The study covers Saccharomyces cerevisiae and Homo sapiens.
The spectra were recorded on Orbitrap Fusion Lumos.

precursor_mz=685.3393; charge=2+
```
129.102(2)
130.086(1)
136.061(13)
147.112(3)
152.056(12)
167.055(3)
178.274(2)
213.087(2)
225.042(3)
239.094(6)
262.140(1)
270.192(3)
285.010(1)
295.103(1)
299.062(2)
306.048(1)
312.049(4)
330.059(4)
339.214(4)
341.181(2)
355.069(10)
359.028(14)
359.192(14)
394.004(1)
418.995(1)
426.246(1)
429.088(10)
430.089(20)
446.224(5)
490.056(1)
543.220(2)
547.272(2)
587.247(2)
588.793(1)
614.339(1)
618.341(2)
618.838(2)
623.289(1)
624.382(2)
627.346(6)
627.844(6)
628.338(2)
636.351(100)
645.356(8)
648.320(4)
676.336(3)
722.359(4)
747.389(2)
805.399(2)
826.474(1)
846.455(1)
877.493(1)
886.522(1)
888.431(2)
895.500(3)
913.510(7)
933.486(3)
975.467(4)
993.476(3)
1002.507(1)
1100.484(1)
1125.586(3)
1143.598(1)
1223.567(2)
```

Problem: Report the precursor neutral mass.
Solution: With 1.00728 as the proton mass, (m/z − 1.00728) × 2 = 1368.664 Da.

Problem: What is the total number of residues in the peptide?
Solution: Residues: 12.

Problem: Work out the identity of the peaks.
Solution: y1 = 147.11 | y2 = 262.14 | y3 = 359.19 | y4 = 446.22 | y5 = 547.27 | y6 = 648.32 | y7 = 747.39 | y8 = 846.46 | y9 = 933.49 | y10 = 1100.48 | b2 = 270.19 | b5 = 623.29 | b6 = 722.36 | b11 = 1223.57 | y1-H2O = 129.10 | y1-NH3 = 130.09 | y3-H2O = 341.18 | y10-H3PO4 = 1002.51 | b3-H3PO4 = 339.21 | b4-H3PO4 = 426.25 | b6-H3PO4 = 624.38 | b7-H2O = 805.40 | b8-H3PO4 = 826.47 | b9-H3PO4 = 913.51 | b9-H2O = 993.48 | b11-H3PO4 = 1125.59 | precursor-H3PO4^2 = 636.35 | precursor-H2O^2 = 676.34 | internal PD = 213.09

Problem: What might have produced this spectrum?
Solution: RLS[+79.9663]SVVTTSPDK 90%; or RLSS[+79.9663]VVTTSPDK 5%
The doubt is over which residue is modified.

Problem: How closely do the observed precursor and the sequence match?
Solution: Against the calculated m/z of 685.3398, the error is -0.7 ppm.

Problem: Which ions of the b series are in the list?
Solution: b2, b5, b6 and b11.

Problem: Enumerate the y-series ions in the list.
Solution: y1, y2, y3, y4, y5, y6, y7, y8, y9 and y10.